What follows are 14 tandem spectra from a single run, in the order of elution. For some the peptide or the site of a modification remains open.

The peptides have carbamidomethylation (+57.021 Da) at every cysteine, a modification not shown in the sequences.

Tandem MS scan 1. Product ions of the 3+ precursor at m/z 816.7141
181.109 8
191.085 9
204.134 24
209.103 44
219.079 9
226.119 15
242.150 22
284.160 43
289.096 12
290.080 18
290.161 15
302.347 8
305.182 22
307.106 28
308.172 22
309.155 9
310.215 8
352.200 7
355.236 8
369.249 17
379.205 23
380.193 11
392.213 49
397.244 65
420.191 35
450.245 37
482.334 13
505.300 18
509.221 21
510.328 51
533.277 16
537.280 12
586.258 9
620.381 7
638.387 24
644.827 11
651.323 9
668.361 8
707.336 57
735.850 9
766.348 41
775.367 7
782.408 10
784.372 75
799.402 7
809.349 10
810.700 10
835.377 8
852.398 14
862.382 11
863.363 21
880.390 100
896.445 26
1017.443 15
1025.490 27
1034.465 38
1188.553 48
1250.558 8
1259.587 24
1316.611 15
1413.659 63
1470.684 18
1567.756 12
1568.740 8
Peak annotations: y(2) +GK = 204.134 | y(3) +T = 305.182 | y(4) +S = 392.213 | y(5) +L = 505.300 | y(6) +Y = 668.361 | y(7) +N = 782.408 | y(8) +N = 896.445 | y(9) +E = 1025.490 | y(12) +GAY = 1316.611 | y(13) +P = 1413.659 | y(13)(2+) = 707.336 | y(14) +G = 1470.684 | y(14)(2+) = 735.850 | y(15)(2+) +P = 784.372 | b(2) +HA = 209.103 | b(3) +V = 308.172 | b(4) +A = 379.205 | b(5) +A = 450.245 | b(6) +S = 537.280 | b(7) +N = 651.323 | b(8) +D = 766.348 | b(9) +N = 880.390 | b(11) +PG = 1034.465 | b(14) +PGA = 1259.587 | y(15)-H2O(2+) = 775.367 | b(3)-H2O = 290.161 | b(9)-H2O = 862.382 | b(9)-NH3 = 863.363 | b(11)-NH3 = 1017.443 | b(11)-NH3(2+) = 509.221 | b(13)-NH3(2+) = 586.258 | a(2) = 181.109 | a(9) = 852.398 | precursor-NH3(3+) = 810.700 | PGA internal = 226.119 | AVA internal = 242.150 | PGPG internal = 309.155 | PGPGA internal = 380.193
Proposed sequence: HAVAASNDNPGPGAYENNYLSTGK via the M+1 peak (confidence 99%)
Molecular formula: C104H155N31O38

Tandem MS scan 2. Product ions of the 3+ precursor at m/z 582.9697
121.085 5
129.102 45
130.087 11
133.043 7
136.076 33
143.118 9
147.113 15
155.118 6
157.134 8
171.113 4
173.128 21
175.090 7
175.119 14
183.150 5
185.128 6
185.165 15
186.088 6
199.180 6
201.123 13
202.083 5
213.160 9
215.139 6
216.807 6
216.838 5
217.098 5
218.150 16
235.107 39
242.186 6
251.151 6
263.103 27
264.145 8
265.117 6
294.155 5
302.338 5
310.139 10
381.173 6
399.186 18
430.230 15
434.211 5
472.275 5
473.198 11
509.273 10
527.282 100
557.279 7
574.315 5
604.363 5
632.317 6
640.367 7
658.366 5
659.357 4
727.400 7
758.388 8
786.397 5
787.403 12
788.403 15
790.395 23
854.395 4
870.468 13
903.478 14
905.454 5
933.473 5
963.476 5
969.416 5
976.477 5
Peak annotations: y(1) +K = 147.113 | y(2) +A = 218.150 | y(4) +PD = 430.230 | y(5) +P = 527.282 | y(5)(2+) = 264.145 | y(6) +L = 640.367 | y(7) +S = 727.400 | b(2) +LK = 242.186 | b(6) = 758.388 | b(7) +F = 905.454 | y(1)-H2O = 129.102 | y(1)-NH3 = 130.087 | y(2)-NH3 = 201.123 | y(5)-H2O = 509.273 | PPD internal = 310.139 | imm. C(cam) = 133.043
Proposed sequence: LKQCLDFNSLPPDAK via the M+1 peak (confidence 95%); else LKQCLDFSNLPPDAK via the M+1 peak (confidence 5%)
The fragments do not clearly separate these candidates.
Molecular formula: C77H124N20O24S

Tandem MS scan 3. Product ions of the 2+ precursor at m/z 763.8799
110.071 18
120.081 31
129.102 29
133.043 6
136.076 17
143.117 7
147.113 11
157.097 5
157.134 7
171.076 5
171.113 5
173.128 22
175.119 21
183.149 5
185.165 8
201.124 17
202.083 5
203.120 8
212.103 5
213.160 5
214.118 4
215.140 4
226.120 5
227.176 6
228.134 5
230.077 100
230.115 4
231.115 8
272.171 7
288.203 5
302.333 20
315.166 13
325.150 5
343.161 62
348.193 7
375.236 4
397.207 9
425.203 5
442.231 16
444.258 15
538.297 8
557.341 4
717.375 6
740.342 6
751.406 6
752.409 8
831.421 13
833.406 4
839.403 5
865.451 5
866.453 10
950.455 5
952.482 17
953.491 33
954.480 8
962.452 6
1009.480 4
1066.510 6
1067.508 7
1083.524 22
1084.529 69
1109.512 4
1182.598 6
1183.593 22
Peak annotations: y(1) +R = 175.119 | y(2) +L = 288.203 | y(3) +S = 375.236 | y(4) +Y = 538.297 | y(7) +GGV = 751.406 | y(8) +N = 865.451 | y(9) +S = 952.482 | y(10) +M = 1083.524 | y(11) +V = 1182.598 | b(2) +DN = 230.077 | b(3) +L = 343.161 | b(4) +V = 442.231 | y(10)-NH3 = 1066.510 | b(3)-H2O = 325.150 | b(4)-NH3 = 425.203 | a(2) = 202.083 | a(3) = 315.166 | GGV internal = 214.118 | imm. Y = 136.076 | y(7) 13C = 752.409 | y(8) 13C = 866.453 | y(9) 13C = 953.491 | y(10)-NH3 13C = 1067.508 | y(10) 13C = 1084.529 | y(11) 13C = 1183.593
Proposed sequence: DNLVMSNGGVYSLR via the M+2 peak (confidence 99%)
Molecular formula: C64H105N19O22S

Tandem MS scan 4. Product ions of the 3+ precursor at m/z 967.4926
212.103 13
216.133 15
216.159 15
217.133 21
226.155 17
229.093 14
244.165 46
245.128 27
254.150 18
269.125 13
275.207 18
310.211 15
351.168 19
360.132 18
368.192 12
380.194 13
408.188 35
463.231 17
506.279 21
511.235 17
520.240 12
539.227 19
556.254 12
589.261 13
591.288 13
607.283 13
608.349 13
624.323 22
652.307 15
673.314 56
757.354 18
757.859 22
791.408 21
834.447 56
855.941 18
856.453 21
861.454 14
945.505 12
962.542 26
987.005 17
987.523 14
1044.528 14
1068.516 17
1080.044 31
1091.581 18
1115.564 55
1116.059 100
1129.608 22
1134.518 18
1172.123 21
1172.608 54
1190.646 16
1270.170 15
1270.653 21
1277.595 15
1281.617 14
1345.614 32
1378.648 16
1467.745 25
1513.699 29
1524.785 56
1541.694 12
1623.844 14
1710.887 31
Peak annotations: y(2) +PK = 244.165 | y(5) +HNL = 608.349 | y(7) +PE = 834.447 | y(8) +K = 962.542 | y(9) +E = 1091.581 | y(10) +V = 1190.646 | y(13) +GGY = 1467.745 | y(14) +G = 1524.785 | y(15) +V = 1623.844 | y(16) +S = 1710.887 | y(16)(2+) = 855.941 | y(18)(2+) +YV = 987.005 | y(19)(2+) +D = 1044.528 | y(20)(2+) +A = 1080.044 | y(21)(2+) +A = 1115.564 | y(22)(2+) +I = 1172.123 | y(24)(2+) +PV = 1270.170 | b(4) = 360.132 | b(6) +PV = 556.254 | y(2)-H2O = 226.155 | y(8)-NH3 = 945.505 | b(6)-NH3 = 539.227 | b(7)-NH3 = 652.307 | GPV internal = 254.150 | NGP internal = 269.125 | PVI internal = 310.211 | NGPV internal = 368.192 | PEHNL internal = 591.288 | y(21)(2+) 13C = 1116.059
Proposed sequence: GMNGPVIAADYVSVGGGYVEKPEHNLPK via the M+2 peak (confidence 99%)
Molecular formula: C129H200N34O40S

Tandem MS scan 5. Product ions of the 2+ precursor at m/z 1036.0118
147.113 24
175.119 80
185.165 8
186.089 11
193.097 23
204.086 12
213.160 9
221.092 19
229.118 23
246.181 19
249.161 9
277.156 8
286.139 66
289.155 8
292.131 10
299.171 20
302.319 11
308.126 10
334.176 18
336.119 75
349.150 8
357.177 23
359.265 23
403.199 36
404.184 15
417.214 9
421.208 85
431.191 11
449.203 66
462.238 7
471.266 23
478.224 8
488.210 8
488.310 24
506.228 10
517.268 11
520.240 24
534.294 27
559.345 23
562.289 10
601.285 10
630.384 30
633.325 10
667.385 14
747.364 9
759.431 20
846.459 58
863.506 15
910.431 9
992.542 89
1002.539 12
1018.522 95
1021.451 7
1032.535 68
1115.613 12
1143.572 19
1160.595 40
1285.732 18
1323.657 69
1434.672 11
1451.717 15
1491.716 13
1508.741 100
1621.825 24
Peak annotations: y(1) +K = 147.113 | y(2) +V = 246.181 | y(3) +L = 359.265 | y(4) +E = 488.310 | y(5) +A = 559.345 | y(6) +A = 630.384 | y(7) +E = 759.431 | y(8) +S = 846.459 | y(9) +W = 1032.535 | y(10) +Q = 1160.595 | y(11) +Y = 1323.657 | y(12) +Q = 1451.717 | y(13) +G = 1508.741 | y(14) +L = 1621.825 | b(2) +LD = 229.118 | b(3) +G = 286.139 | b(4) +Y = 449.203 | b(5) +L = 562.289 | b(7) +GQ = 747.364 | b(8) +Y = 910.431 | y(10)-NH3 = 1143.572 | y(13)-NH3 = 1491.716 | b(4)-H2O = 431.191 | a(4) = 421.208 | a(5) = 534.294 | LV-CO internal = 185.165 | GQ internal = 186.089 | GY-CO internal = 193.097 | LV internal = 213.160 | GY internal = 221.092 | YL-CO internal = 249.161 | YL internal = 277.156 | QY internal = 292.131 | LGQ internal = 299.171 | GYL internal = 334.176 | DGY internal = 336.119 | GQY internal = 349.150 | YLGQ internal = 462.238
Proposed sequence: LDGYLGQYQWSEAAELVK via the M+1 peak (confidence 99%)
Molecular formula: C95H140N22O30

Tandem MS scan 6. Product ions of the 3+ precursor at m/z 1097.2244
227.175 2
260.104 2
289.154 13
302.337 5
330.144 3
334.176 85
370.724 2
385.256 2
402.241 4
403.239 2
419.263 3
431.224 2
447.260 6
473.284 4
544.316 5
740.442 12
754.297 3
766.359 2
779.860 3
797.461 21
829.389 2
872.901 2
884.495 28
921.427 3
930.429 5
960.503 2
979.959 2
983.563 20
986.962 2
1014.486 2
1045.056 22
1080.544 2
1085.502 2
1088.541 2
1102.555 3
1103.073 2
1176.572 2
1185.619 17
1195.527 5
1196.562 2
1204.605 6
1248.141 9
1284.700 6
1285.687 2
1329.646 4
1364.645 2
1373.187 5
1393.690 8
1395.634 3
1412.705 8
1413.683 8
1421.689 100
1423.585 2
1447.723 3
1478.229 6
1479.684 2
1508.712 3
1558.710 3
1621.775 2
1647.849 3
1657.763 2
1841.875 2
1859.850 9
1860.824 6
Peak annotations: y(3) +NIR = 402.241 | y(4) +A = 473.284 | y(7) +PVA = 740.442 | y(7)(2+) = 370.724 | y(8) +G = 797.461 | y(9) +S = 884.495 | y(10) +V = 983.563 | y(12) +SD = 1185.619 | y(13) +V = 1284.700 | y(16) +SLY = 1647.849 | y(20)(2+) = 1045.056 | y(21)(2+) +D = 1102.555 | y(23)(2+) +GF = 1204.605 | y(24)(2+) +S = 1248.141 | y(25)(2+) +Y = 1329.646 | y(27)(2+) +PS = 1421.689 | y(28)(2+) +L = 1478.229 | b(3) +GYL = 334.176 | b(4) +L = 447.260 | b(5) +P = 544.316 | b(17) = 1841.875 | b(26)(2+) = 1373.187 | y(27)-H2O(2+) = 1412.705 | b(26)-NH3(2+) = 1364.645 | a(4) = 419.263 | LL internal = 227.175
Proposed sequence: GYLLPSYSGFDGIRDSLYVSDVSGPVAANIR via the M+1 peak (confidence 99%)
Molecular formula: C148H226N38O47

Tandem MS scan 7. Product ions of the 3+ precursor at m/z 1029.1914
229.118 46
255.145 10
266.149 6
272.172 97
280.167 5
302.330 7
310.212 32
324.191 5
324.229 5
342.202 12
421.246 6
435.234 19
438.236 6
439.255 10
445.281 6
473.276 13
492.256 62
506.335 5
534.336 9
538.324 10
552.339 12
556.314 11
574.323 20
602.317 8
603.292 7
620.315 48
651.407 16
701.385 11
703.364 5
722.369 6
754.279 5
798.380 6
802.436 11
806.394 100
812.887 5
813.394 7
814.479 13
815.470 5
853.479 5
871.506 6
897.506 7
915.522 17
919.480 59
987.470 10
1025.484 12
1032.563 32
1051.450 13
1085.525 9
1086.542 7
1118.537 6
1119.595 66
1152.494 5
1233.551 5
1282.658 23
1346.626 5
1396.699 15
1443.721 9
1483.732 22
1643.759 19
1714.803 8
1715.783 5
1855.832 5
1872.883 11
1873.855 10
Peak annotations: y(2) +PR = 272.172 | y(3) +Y = 435.234 | y(4) +G = 492.256 | y(5) +Q = 620.315 | y(6) +W = 806.394 | y(7) +L = 919.480 | y(8) +L = 1032.563 | y(9) +S = 1119.595 | y(10) +Y = 1282.658 | y(11) +N = 1396.699 | y(12) +S = 1483.732 | y(13) +C = 1643.759 | y(14) +A = 1714.803 | y(16) +GT = 1872.883 | y(19)(2+) +PTV = 1085.525 | b(2) +EV = 229.118 | b(3) +L = 342.202 | b(4) +P = 439.255 | b(5) +I = 552.339 | b(6) +V = 651.407 | b(8) +YT = 915.522 | y(2)-NH3 = 255.145 | y(5)-NH3 = 603.292 | y(16)-NH3 = 1855.832 | b(3)-H2O = 324.191 | b(4)-H2O = 421.246 | b(8)-H2O = 897.506 | VLP internal = 310.212 | LPI internal = 324.229 | PIVY internal = 473.276 | PIVYT internal = 574.323
Proposed sequence: EVLPIVYTPTVGTACSNYSLLWQGYPR via the M+1 peak (confidence 99%)
Molecular formula: C142H214N34O41S

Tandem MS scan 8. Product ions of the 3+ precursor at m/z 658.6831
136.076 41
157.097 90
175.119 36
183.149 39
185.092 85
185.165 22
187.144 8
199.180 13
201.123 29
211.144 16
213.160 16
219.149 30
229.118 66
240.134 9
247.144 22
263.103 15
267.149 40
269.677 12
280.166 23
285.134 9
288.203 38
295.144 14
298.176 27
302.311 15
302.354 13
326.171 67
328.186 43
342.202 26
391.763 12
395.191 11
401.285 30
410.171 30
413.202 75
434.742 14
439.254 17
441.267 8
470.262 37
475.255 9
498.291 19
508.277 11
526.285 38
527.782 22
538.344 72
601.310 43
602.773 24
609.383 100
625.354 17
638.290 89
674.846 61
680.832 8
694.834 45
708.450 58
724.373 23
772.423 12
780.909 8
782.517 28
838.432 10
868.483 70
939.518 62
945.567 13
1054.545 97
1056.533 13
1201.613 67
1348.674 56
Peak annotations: y(1) +R = 175.119 | y(2) +L = 288.203 | y(3) +I = 401.285 | y(4) +H = 538.344 | y(4)(2+) = 269.677 | y(5) +A = 609.383 | y(6) +V = 708.450 | y(7) +C = 868.483 | y(7)(2+) = 434.742 | y(8) +A = 939.518 | y(8)(2+) = 470.262 | y(9) +D = 1054.545 | y(9)(2+) = 527.782 | y(10) +F = 1201.613 | y(10)(2+) = 601.310 | y(11) +F = 1348.674 | y(11)(2+) = 674.846 | y(12)(2+) +V = 724.373 | y(13)(2+) +L = 780.909 | y(14)(2+) +D = 838.432 | b(2) +SP = 185.092 | b(3) +L = 298.176 | b(4) +D = 413.202 | b(5) +L = 526.285 | b(6) +V = 625.354 | b(7) +F = 772.423 | b(3)-H2O = 280.166 | b(4)-H2O = 395.191 | b(5)-H2O = 508.277 | a(2) = 157.097 | a(5) = 498.291 | PL-CO internal = 183.149 | LV-CO internal = 185.165 | LD-CO internal = 201.123 | PL internal = 211.144 | LV internal = 213.160 | VF-CO internal = 219.149 | LD internal = 229.118 | VF internal = 247.144 | FD internal = 263.103 | FF-CO internal = 267.149 | FF internal = 295.144 | PLD internal = 326.171 | DLV internal = 328.186 | LDL internal = 342.202 | FFD internal = 410.171 | PLDL internal = 439.254 | LDLV internal = 441.267 | DLVF internal = 475.255
Proposed sequence: SPLDLVFFDACVAHILR via the M+1 peak (confidence 99%)
Molecular formula: C91H141N23O24S

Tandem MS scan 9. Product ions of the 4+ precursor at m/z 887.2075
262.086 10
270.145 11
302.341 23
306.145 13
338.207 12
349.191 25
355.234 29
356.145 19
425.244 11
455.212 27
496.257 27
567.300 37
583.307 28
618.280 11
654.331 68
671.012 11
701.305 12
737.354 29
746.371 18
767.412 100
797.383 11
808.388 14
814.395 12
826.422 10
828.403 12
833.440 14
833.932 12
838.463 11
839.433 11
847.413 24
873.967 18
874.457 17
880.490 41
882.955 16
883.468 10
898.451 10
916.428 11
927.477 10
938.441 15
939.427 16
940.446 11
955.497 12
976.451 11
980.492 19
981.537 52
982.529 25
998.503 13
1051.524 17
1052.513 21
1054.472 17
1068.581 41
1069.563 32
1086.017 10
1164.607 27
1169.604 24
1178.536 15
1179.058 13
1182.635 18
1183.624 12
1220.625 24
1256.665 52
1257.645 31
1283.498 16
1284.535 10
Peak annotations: y(3) +MAK = 349.191 | y(4) +F = 496.257 | y(5) +A = 567.300 | y(6) +S = 654.331 | y(7) +L = 767.412 | y(8) +I = 880.490 | y(9) +T = 981.537 | y(10) +S = 1068.581 | y(11) +T = 1169.604 | y(12) +S = 1256.665 | y(30)(4+) = 826.422 | b(3) +QLL = 355.234 | b(7) = 814.395 | b(8) +L = 927.477 | b(9) +A = 998.503 | b(10) +A = 1069.563 | b(11) +L = 1182.635 | b(15)(2+) = 833.440 | b(16)(2+) +V = 882.955 | b(3)-NH3 = 338.207 | b(4)-NH3 = 425.244 | b(7)-NH3 = 797.383 | b(9)-H2O = 980.492 | b(10)-H2O = 1051.524 | b(10)-NH3 = 1052.513 | b(11)-H2O = 1164.607 | b(16)-H2O(2+) = 873.967 | b(16)-NH3(2+) = 874.457 | b(17)-H2O(2+) = 955.497 | b(19)-H2O(2+) = 1086.017 | TC internal = 262.086 | SAF internal = 306.145 | PEE internal = 356.145 | PEEV internal = 455.212 | PEEVY internal = 618.280
Proposed sequence: QLLSEQDLAALKPEEVYTCVSTSTILSAFMAK via the M+2 peak (confidence 99%)
Molecular formula: C156H255N37O52S2

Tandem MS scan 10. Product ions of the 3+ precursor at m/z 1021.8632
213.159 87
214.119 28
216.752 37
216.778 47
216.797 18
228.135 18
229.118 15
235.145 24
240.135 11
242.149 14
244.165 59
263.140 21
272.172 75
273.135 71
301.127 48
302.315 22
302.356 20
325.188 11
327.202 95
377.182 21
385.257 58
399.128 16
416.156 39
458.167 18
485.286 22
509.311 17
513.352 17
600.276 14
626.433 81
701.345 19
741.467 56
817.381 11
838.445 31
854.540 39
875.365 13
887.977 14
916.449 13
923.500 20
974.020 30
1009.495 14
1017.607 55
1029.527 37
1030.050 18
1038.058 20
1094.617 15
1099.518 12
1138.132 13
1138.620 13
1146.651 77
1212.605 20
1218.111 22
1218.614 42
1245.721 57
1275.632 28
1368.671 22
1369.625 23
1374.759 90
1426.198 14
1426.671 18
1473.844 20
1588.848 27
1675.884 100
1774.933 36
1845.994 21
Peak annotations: y(2) +PR = 272.172 | y(3) +L = 385.257 | y(4) +K = 513.352 | y(5) +L = 626.433 | y(6) +D = 741.467 | y(7) +I = 854.540 | y(8) +Y = 1017.607 | y(8)(2+) = 509.311 | y(9) +E = 1146.651 | y(10) +V = 1245.721 | y(11) +E = 1374.759 | y(12) +V = 1473.844 | y(13) +D = 1588.848 | y(14) +S = 1675.884 | y(14)(2+) = 838.445 | y(15) +V = 1774.933 | y(15)(2+) = 887.977 | y(16) +A = 1845.994 | y(16)(2+) = 923.500 | y(17)(2+) +T = 974.020 | y(18)(2+) +Q = 1038.058 | y(19)(2+) +L = 1094.617 | y(20)(2+) +S = 1138.132 | y(21)(2+) +C = 1218.111 | y(22)(2+) +D = 1275.632 | y(23)(2+) +W = 1368.671 | b(2) +LV = 213.159 | b(3) +N = 327.202 | b(7) = 875.365 | y(18)-NH3(2+) = 1029.527 | VN internal = 214.119 | VE internal = 229.118 | LQ internal = 242.149 | NW-CO internal = 273.135 | NW internal = 301.127 | NWD internal = 416.156 | y(21)(2+) 13C = 1218.614
Proposed sequence: LVNWDCSLQTAVSDVEVEYIDLKLPR via the M+1 peak (confidence 90%)
Molecular formula: C136H216N34O44S

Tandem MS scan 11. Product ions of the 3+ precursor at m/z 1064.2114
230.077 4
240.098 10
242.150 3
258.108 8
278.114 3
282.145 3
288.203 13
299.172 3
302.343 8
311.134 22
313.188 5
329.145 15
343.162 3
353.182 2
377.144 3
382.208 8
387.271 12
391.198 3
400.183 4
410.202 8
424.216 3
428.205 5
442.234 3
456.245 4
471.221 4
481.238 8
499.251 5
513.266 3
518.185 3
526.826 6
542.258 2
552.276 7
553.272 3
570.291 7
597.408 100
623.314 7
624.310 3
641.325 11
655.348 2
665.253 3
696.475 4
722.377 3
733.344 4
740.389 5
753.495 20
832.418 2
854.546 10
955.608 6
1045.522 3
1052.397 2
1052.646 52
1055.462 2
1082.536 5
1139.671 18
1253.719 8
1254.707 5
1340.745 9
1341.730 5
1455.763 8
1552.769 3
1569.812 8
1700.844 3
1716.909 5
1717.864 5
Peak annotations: y(2) +LR = 288.203 | y(3) +V = 387.271 | y(5) +PI = 597.408 | y(6) +V = 696.475 | y(7) +G = 753.495 | y(8) +T = 854.546 | y(10) +PT = 1052.646 | y(10)(2+) = 526.826 | y(11) +S = 1139.671 | y(12) +N = 1253.719 | y(13) +S = 1340.745 | y(15) +ND = 1569.812 | b(2) +EQ = 258.108 | b(3) +A = 329.145 | b(5) +VA = 499.251 | b(6) +A = 570.291 | b(7) +A = 641.325 | b(8) +V = 740.389 | y(19)-NH3(2+) = 1045.522 | b(2)-H2O = 240.098 | b(3)-H2O = 311.134 | b(4)-H2O = 410.202 | b(5)-H2O = 481.238 | b(6)-H2O = 552.276 | b(7)-H2O = 623.314 | b(8)-H2O = 722.377 | ND internal = 230.077 | AVA internal = 242.150 | YN internal = 278.114 | QAV internal = 299.172 | AVAA internal = 313.188 | FND internal = 377.144 | LYN internal = 391.198 | NSPT internal = 400.183 | PTTGV internal = 456.245
Proposed sequence: EQAVAAAVDN[Deamidated]LYNLFNDSNSPTTGVPIVLR via the M+1 peak (confidence 40%); else EQAVAAAVDNLYNLFNDSNSPTTGVPIVLR via the M+2 peak (confidence 35%); else EQAVAAAVDNLYN[Deamidated]LFNDSNSPTTGVPIVLR via the M+1 peak (confidence 10%)
A deamidated peptide is hard to tell from a heavier isotope of the unmodified one.

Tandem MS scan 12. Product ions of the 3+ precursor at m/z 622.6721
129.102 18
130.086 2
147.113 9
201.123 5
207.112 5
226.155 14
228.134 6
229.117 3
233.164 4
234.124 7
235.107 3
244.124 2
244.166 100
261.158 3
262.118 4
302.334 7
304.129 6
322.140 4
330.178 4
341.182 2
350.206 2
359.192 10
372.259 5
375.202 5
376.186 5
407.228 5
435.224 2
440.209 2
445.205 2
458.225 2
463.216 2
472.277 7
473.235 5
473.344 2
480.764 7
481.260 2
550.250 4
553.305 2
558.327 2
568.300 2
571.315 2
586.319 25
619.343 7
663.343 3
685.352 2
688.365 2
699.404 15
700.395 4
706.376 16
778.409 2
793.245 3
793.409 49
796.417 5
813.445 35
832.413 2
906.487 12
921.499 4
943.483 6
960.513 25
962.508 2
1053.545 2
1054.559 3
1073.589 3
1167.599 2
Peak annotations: y(1) +K = 147.113 | y(2) +P = 244.166 | y(5) +PTE = 571.315 | y(6) +K = 699.404 | y(6)(2+) = 350.206 | y(8) +ED = 943.483 | b(2) +KP = 226.155 | b(3) +D = 341.182 | y(1)-H2O = 129.102 | y(1)-NH3 = 130.086 | y(4)-NH3(2+) = 229.117 | y(7)-H2O = 796.417 | b(5)-NH3 = 550.250
Proposed sequence: KPDPEKPKEDKPTEPK via the M+3 peak (confidence 85%)
Molecular formula: C82H135N21O28

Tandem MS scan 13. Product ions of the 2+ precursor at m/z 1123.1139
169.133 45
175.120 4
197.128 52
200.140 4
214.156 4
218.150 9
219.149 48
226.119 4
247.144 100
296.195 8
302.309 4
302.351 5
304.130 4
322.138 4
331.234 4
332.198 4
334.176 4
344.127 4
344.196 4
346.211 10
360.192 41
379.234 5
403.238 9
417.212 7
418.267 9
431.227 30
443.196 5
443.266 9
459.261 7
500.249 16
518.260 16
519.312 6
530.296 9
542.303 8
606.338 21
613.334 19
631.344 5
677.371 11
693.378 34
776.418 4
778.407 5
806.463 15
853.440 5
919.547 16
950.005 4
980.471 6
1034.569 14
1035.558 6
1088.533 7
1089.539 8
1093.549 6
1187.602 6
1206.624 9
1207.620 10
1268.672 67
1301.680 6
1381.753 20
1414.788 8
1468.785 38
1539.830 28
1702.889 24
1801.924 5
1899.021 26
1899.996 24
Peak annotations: y(2) +AK = 218.150 | y(3) +L = 331.234 | y(4) +S = 418.267 | y(5) +T = 519.312 | y(6) +S = 606.338 | y(7) +S = 693.378 | y(8) +I = 806.463 | y(9) +L = 919.547 | y(10) +D = 1034.569 | y(12) +FS = 1268.672 | y(13) +I = 1381.753 | y(14) +S = 1468.785 | y(15) +A = 1539.830 | y(16) +Y = 1702.889 | y(18) +PV = 1899.021 | y(18)(2+) = 950.005 | b(2) +VF = 247.144 | b(3) +V = 346.211 | b(4) +P = 443.266 | y(2)-H2O = 200.140 | a(2) = 219.149 | VP-CO internal = 169.133 | VP internal = 197.128 | VPV internal = 296.195 | YAS-H2O internal = 304.130 | YAS internal = 322.138 | VYA internal = 334.176 | FVP internal = 344.196 | PVY internal = 360.192 | PVYA internal = 431.227 | VPVY internal = 459.261 | PVYAS internal = 518.260 | PVYASI internal = 631.344
Proposed sequence: VFVPVYASIFSDLISSTSLAK via the M+1 peak (confidence 95%); else VFVPVYASIFSDIISSTSLAK via the M+1 peak (confidence 5%)
These differ only by I and L, which have the same mass.
Molecular formula: C106H166N22O31

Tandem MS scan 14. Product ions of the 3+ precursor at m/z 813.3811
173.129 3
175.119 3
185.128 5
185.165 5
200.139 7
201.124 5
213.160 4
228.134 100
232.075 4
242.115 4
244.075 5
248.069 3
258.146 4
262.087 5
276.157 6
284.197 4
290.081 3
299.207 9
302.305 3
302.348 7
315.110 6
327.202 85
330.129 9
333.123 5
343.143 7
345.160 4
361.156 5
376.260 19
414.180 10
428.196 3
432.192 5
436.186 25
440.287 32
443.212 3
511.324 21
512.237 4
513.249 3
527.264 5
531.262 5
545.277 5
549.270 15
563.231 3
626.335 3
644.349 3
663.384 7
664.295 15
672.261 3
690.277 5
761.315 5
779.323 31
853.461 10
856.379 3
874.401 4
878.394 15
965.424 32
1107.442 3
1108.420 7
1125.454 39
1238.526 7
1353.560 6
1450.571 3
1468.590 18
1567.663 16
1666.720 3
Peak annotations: y(2) +EK = 276.157 | y(3) +C = 436.186 | y(4) +L = 549.270 | y(5) +D = 664.295 | y(6) +D = 779.323 | y(7) +V = 878.394 | y(8) +S = 965.424 | y(9) +C = 1125.454 | y(9)(2+) = 563.231 | y(11) +DI = 1353.560 | y(12) +D = 1468.590 | y(13) +V = 1567.663 | y(14) +V = 1666.720 | b(2) +[Carbamyl]-AL = 228.134 | b(3) +V = 327.202 | b(4) +I = 440.287 | b(5) +A = 511.324 | y(2)-H2O = 258.146 | y(4)-H2O = 531.262 | y(6)-H2O = 761.315 | y(9)-H2O = 1107.442 | y(9)-NH3 = 1108.420 | y(12)-H2O = 1450.571 | b(8)-H2O = 853.461 | a(2) = 200.139 | a(3) = 299.207 | TV-CO internal = 173.129 | IA internal = 185.128 | LV-CO internal = 185.165 | TV internal = 201.124 | LV internal = 213.160 | AC internal = 232.075 | CT-H2O internal = 244.075 | CS internal = 248.069 | CT internal = 262.087 | VIA internal = 284.197 | CE internal = 290.081 | ACT-H2O internal = 315.110 | VDD internal = 330.129 | ACT internal = 333.123 | CTV-H2O internal = 343.143 | IAC internal = 345.160 | CTV internal = 361.156 | ACTV internal = 432.192 | VDDI internal = 443.212
Proposed sequence: [Carbamyl]-ALVIACTVVDDICSVDDLCEK (confidence 90%)
Molecular formula: C100H168N26O38S3

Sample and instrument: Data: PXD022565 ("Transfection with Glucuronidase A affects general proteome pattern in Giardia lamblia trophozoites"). Sampled organism(s): Giardia duodenalis assemblage B. The sample: strain: WBC6; material: trophozoites; genotype: wild type (untransfected); medium: modified TYI-S-33. The sample was digested using trypsin. The peptide ions were fragmented by HCD; the mass spectrometer was Q Exactive HF.